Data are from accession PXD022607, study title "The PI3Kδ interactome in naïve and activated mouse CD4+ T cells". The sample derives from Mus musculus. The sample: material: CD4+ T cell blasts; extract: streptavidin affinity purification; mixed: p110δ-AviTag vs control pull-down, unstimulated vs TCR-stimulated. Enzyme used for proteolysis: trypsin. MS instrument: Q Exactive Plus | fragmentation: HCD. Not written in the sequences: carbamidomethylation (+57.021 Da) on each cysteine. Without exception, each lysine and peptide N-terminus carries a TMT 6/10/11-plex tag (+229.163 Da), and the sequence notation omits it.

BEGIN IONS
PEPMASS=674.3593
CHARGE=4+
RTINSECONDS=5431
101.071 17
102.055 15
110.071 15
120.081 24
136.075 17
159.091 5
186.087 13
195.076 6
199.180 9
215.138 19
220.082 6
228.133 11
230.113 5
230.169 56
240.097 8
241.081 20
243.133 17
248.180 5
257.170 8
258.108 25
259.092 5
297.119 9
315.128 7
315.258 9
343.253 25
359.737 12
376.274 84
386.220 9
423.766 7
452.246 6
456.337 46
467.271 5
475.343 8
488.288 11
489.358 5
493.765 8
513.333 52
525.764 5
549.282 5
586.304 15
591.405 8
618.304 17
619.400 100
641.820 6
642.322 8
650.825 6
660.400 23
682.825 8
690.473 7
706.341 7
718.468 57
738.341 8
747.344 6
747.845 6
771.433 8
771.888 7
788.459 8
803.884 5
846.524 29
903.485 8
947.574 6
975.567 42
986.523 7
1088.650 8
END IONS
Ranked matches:
#1 LLYVQELLEEGQM[Oxidation]DQFHK (99%)
Modifications: oxidation on M13 | Formula: C116[13C]8H194N26[15N]2O36S | Precursor error: -2.2 ppm | Intensity explained: 90% | Bond coverage: 16 of 17 | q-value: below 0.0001 | Protein: Actin-related protein 5 (Actr5, Q80US4) | Location: 327-344 | Taxon: Mus musculus
Marked peaks: Imm-Q at 101.071, Imm-E at 102.055, Imm-H at 110.071, Imm-F at 120.081, Imm-Y at 136.075, GQ internal at 186.087, EL-CO internal at 215.138, VQ internal at 228.133, QE-CO internal at 230.113, cleaved tag at 230.169, QE-H2O internal at 240.097, EE-H2O internal at 241.081, EL internal at 243.133, y2²⁺ at 257.170, QE internal at 258.108, EE internal at 259.092, EGQ-H2O internal at 297.119, EGQ internal at 315.128, a1 at 315.258, b1 at 343.253, y1 at 376.274, y4-NH3²⁺ at 386.220, y5²⁺ at 452.246, b2 at 456.337, y6-CH4SO²⁺ at 493.765, y2 at 513.333, y6²⁺ at 525.764, y8-CH4SO²⁺ at 586.304, a3 at 591.405, y8²⁺ at 618.304, b3 at 619.400, y9-CH4SO²⁺ at 650.825, y3 at 660.400, y9²⁺ at 682.825, a4 at 690.473, b4 at 718.468, y10-H2O²⁺ at 738.341, y10²⁺ at 747.344, y10²⁺ 13C at 747.845, y4-NH3 at 771.433, y11-CH4SO²⁺ at 771.888, y4 at 788.459, y11²⁺ at 803.884, b5 at 846.524, y5 at 903.485, a6 at 947.574, b6 at 975.567, y6-CH4SO at 986.523, b7 at 1088.650